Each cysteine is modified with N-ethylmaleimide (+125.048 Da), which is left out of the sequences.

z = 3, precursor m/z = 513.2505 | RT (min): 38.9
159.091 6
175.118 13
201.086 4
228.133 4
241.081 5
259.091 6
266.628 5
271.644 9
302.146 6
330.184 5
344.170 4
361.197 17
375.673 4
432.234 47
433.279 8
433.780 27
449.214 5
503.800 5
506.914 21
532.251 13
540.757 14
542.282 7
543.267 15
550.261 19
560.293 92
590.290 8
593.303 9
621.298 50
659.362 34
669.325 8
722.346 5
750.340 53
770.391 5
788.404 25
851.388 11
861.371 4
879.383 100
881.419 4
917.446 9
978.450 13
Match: REYTAEEVQAWR
Confidence: high
Other possibilities: none
Cleavages seen: 9 of 11
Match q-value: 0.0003
Neutral mass: 1536.730 Da
Assigned peaks: 159.091: imm(W); 175.118: y1; 201.086: AE internal; 228.133: VQ internal; 241.081: EE-H2O internal; 259.091: EE internal; 266.628: b4-H2O^2+; 302.146: b5-H2O^2+; 330.184: y5^2+; 344.170: y2-NH3; 361.197: y2; 375.673: b6^2+; 432.234: y3; 449.214: b3; 532.251: b4-H2O; 542.282: y4-H2O; 543.267: y4-NH3; 550.261: b4; 560.293: y4; 593.303: a5; 621.298: b5; 659.362: y5; 722.346: a6; 750.340: b6; 770.391: y6-H2O; 788.404: y6; 851.388: a7; 861.371: b7-H2O; 879.383: b7; 917.446: y7; 978.450: b8

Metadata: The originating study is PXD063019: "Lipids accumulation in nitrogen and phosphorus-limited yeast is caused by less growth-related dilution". Species in the dataset: Yarrowia lipolytica and Rhodotorula toruloides. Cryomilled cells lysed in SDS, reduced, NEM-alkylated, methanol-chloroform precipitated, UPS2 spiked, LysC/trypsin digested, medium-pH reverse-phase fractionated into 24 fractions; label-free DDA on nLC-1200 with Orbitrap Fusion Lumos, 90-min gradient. Enzyme: trypsin. The technique used to fragment the peptides was HCD.